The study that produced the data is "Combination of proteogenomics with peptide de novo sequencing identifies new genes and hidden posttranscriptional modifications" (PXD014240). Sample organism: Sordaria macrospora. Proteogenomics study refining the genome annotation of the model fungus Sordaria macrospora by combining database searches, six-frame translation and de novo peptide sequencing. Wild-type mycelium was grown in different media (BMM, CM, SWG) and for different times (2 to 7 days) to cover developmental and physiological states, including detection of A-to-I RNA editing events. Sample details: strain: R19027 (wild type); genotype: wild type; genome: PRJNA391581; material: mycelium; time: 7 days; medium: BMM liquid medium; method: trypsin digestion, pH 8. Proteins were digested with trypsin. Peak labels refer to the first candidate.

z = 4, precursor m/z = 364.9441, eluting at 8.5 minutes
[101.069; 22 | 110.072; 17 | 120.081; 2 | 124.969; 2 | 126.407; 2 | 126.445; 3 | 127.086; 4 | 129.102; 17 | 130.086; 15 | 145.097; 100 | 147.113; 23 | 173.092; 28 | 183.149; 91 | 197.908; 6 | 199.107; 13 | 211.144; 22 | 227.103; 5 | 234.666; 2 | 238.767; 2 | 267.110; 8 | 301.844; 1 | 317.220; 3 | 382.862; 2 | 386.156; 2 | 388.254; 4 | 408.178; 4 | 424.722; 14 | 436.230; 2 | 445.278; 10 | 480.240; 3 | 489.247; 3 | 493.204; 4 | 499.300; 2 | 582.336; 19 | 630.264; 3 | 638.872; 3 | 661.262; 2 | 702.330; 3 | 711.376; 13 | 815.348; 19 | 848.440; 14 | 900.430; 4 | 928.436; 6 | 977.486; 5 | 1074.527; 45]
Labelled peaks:
| m/z | ion |
|---|---|
| 147.113 | y1 |
| 317.220 | y3 |
| 388.254 | y4 |
| 445.278 | y5 |
| 582.336 | y6 |
| 711.376 | y7 |
| 848.440 | y8 |
| 424.722 | y8 2+ |
| 977.486 | y9 |
| 489.247 | y9 2+ |
| 1074.527 | y10 |
| 173.092 | b2 |
| 129.102 | y1-H2O |
| 130.086 | y1-NH3 |
| 480.240 | y9-H2O 2+ |
| 145.097 | a2 |
| 183.149 | int(PL-CO) |
| 199.107 | int(PE-CO) |
| 211.144 | int(PL) |
| 227.103 | int(PE) |
| 267.110 | int(EH) |
| 493.204 | int(PEHE) |
| 630.264 | int(PEHEH) |
| 110.072 | Imm-H |
Rank 1: TAPLPEHEHGAGIK, confident
Bonds covered: 10 of 13 | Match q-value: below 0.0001 | Protein: Uncharacterized protein (SMACR_01240, A0A8S8ZG55) | Residues: 91-104 | Protein's organism: Sordaria macrospora | Measured neutral mass: 1455.747 Da | Order not shown by the fragments: T1-A2, P3-L4, G12-I13